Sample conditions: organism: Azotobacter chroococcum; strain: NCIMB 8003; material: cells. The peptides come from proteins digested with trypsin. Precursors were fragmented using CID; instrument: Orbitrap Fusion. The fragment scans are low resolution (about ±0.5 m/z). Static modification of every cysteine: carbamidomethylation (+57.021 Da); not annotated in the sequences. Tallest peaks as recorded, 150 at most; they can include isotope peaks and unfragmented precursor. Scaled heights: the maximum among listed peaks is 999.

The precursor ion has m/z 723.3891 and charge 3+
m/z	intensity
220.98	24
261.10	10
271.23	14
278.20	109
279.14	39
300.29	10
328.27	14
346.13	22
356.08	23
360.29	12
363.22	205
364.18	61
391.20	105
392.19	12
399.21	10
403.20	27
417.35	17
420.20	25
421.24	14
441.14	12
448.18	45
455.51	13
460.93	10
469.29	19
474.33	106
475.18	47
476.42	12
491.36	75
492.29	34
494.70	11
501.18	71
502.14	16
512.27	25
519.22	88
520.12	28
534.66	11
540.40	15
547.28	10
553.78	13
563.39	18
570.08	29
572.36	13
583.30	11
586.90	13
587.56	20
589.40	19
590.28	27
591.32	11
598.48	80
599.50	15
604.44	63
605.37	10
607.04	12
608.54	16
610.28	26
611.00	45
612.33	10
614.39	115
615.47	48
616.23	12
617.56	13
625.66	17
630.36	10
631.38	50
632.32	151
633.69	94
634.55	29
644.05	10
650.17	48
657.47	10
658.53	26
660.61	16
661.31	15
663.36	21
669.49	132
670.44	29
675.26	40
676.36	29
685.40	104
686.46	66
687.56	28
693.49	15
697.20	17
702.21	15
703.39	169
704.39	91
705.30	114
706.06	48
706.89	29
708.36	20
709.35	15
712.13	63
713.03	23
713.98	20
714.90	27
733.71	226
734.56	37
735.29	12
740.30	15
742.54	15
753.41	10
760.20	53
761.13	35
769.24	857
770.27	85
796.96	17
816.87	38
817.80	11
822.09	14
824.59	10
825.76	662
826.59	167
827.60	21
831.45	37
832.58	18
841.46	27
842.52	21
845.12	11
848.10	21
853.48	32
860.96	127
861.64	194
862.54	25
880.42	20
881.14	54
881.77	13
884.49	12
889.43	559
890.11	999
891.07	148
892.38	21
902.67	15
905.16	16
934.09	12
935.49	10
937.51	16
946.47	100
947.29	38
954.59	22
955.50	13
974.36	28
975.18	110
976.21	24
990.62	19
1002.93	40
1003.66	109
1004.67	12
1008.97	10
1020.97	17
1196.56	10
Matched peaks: y4 474.33 | y7 +DHD 841.46 | y8 +I 954.59 | y11++ +GAL 598.48 | y12++ +A 633.69 | y13++ +A 669.49 | y14++ +A 705.30 | y15++ +G 733.71 | y16++ +A 769.24 | y17++ +L 825.76 | y18++ +A 860.96 | y19++ +G 889.43 | y20++ +L 946.47 | b3 +YGG 278.20 | b4 +L 391.20 | b5 +G 448.18 | b6 +A 519.22 | b7 +L 632.32 | b8 +A 703.39 | b10 +GA 831.45 | b19++ 848.10 | b7-H2O 614.39 | b8-H2O 685.40 | a4 363.22 | b4 isotope 392.19 | b6 isotope 520.12 | b7-H2O isotope 615.47 | b8 isotope 704.39 | b10 isotope 832.58 | y8 isotope 955.50
Call: YGGLGALAGAAAGALIDHDNRGK
Probability correct: 99%
Could also be: none in contention
Mods: none
Molecular formula: C93H150N30O30
Calculated mass: 2167.1134 Da
Matched intensity: 50%
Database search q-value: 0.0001
Measured neutral mass: 2167.145 Da